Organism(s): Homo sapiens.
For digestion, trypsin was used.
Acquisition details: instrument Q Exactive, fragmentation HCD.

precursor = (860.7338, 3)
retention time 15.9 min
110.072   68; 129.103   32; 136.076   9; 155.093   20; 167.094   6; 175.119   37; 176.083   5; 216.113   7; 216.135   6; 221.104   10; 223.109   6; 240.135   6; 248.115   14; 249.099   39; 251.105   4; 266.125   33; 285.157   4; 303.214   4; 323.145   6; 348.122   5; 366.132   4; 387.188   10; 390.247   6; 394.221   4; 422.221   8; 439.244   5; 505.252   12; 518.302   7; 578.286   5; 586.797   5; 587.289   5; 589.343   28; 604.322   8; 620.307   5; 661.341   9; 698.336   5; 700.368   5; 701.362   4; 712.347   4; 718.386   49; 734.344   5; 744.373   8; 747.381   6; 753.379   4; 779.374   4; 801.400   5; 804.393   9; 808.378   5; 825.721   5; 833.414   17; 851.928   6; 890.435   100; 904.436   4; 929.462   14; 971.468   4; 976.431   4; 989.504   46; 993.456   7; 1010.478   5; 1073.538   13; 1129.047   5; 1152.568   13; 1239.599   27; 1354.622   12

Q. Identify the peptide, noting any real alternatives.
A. HQGVMVGMGQKDC[Carbamidomethyl]YVGDEAQSKR
Conf.: high

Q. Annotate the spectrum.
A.
110.072	H immonium
136.076	Y immonium
175.119	y1
216.135	internal SK
248.115	b2-H2O
249.099	b2-NH3
266.125	b2
285.157	internal QGV
303.214	y2
323.145	b3
390.247	y3
518.302	y4
589.343	y5
700.368	y6-H2O
701.362	y6-NH3
718.386	y6
833.414	y7
890.435	y8
989.504	y9
1152.568	y10

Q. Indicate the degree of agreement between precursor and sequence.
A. Expected m/z 860.7299; deviation +4.5 ppm.

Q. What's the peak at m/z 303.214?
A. Assignment for m/z 303.214: y2, i.e. the last 2 residues (KR), charge 1+.

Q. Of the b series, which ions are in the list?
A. b2 and b3.